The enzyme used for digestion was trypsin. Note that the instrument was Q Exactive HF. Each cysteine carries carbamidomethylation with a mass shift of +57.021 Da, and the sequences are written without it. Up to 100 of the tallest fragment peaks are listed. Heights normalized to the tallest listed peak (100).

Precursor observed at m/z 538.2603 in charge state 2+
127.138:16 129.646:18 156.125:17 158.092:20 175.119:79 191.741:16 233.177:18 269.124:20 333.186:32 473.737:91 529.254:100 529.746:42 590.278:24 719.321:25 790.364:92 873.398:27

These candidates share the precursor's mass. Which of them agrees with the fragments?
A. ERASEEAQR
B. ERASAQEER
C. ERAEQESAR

Result: C, ERAEQESAR.

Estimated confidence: secure, 99%
Assignments: 175.119 y1, 333.186 y3, 590.278 y5, 719.321 y6, 790.364 y7, 473.737 y8++, 158.092 y1-NH3, 269.124 b2-NH3, 529.254 precursor-H2O++, 529.746 precursor-NH3++